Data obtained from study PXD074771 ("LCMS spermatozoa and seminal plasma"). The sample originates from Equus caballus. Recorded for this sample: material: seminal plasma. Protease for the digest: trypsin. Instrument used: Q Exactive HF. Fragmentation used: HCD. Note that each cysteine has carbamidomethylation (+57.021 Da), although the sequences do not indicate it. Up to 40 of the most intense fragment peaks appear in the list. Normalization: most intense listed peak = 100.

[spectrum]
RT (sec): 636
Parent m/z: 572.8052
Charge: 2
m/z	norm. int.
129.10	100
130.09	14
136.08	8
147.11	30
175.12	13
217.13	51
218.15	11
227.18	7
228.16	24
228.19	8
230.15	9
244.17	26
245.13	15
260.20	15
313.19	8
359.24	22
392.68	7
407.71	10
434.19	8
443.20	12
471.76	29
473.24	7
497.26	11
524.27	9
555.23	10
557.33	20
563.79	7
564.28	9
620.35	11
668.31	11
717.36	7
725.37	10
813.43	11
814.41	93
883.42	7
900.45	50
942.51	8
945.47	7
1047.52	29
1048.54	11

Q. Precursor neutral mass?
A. Neutral mass = 2 × (m/z − 1.00728) = 1143.596 Da.

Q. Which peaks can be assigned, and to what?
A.
147.11 → y1+
260.20 → y2+
557.33 → y5+
717.36 → y6+
814.41 → y7+
407.71 → y7++
942.51 → y8+
471.76 → y8++
129.10 → y1-H2O+
130.09 → y1-NH3+
313.19 → b3-H2O+
668.31 → b6-NH3+
563.79 → prec-H2O++
555.23 → internal-PCPEA

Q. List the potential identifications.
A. TTKPCPEAIK, 0.99

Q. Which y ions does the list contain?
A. y1, y2, y5, y6, y7 and y8.

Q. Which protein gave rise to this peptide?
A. Tetraspanin (CD9, A0A9L0RYK0), residues 220 to 229.

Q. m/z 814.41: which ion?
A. That peak, m/z 814.41, is y7+: the last 7 residues (PCPEAIK), charge 1+.

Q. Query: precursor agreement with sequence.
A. Against the calculated m/z of 572.8052, the error is 0.0 ppm.